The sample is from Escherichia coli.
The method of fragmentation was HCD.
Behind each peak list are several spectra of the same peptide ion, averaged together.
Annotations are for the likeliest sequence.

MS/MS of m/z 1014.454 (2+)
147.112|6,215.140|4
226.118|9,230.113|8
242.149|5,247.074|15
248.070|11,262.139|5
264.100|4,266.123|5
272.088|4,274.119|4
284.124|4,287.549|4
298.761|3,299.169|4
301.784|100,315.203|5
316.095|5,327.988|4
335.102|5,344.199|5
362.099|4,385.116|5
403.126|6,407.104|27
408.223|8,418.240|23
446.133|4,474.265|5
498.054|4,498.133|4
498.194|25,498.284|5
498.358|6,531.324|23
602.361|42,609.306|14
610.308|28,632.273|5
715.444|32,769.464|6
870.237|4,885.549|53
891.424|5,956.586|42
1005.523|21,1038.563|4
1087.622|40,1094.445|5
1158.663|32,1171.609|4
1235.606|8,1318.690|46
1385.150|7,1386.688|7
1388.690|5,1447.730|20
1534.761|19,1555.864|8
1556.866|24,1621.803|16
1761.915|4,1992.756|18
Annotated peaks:
147.112 y1
262.139 y2
418.240 y3
531.324 y4
602.361 y5
715.444 y6
885.549 y8
956.586 y9
1087.622 y10
1158.663 y11
1318.690 y12
1447.730 y13
1534.761 y14
1621.803 y15
891.424 y16^2
247.074 b2
407.104 b3
870.237 b7
242.149 internal AGL
248.070 internal C(+57.02)S
274.119 internal AMA
335.102 internal C(+57.02)SS
Match: MDC(+57.02)SSEC(+57.02)AMAGLLALRDK
Confidence: 0.99
Modifications: carbamidomethylation on C3 and carbamidomethylation on C7
Chemical formula: C80H138N24O29S4
Monoisotopic mass: 2026.8944 Da
Share of listed intensity explained: 53%
Protein match: Phosphoglucomutase (pgm, P36938)
Protein positions: 279-296
Residues whose order the peaks leave open: M1-D2, G11-L12